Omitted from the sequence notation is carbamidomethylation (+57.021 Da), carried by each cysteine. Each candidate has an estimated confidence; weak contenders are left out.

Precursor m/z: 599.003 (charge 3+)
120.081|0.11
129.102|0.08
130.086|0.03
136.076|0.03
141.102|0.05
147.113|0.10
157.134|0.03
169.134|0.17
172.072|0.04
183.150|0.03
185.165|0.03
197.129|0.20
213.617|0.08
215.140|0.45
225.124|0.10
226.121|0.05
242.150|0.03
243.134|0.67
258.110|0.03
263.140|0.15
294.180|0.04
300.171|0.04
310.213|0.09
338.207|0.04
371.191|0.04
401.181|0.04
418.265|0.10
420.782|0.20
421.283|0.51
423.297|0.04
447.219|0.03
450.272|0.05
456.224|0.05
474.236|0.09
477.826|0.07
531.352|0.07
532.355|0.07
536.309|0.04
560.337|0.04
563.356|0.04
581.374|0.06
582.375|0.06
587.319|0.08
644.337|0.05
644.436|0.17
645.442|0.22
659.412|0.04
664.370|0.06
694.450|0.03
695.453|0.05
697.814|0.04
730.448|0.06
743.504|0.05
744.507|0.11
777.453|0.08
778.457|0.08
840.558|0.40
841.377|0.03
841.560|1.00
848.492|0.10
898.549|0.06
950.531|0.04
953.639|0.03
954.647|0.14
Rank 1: LWSPWLNPAAVATLQK
Reliability: 90%
Could also be: -
Modified residues: none
Molecular formula: C86H131N21O21
Monoisotopic mass: 1793.9828 Da
Share of listed intensity explained: 6%
Bond coverage: 6 of 15
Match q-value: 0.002
Species: Danio rerio
Measured neutral mass: 1793.987 Da
Residues the ladder does not order: L1-W2, S3-N7, P8-A9, A12-Q15
Marked peaks:
- 129.102: y1-18
- 130.086: y1-17
- 147.113: y1
- 300.171: b2
- 560.337: y5
- 659.412: y6
- 730.448: y7
- 898.549: y9
Looks chimeric with: ELLPVLISAIK, 2+, precursor 598.39. Ions: b2 243.134, y4 418.265, y5 531.352, y6 644.436, y7 743.504, y8 840.558, y9 953.639

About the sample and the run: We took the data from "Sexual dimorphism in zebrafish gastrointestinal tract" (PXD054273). Material from Danio rerio was analysed. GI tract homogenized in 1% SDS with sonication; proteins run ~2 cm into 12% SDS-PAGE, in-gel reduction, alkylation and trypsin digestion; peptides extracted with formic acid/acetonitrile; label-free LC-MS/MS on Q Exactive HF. The sample: material: gastrointestinal tract. Cleavage enzyme: trypsin. Run on Q Exactive HF, fragmented with HCD.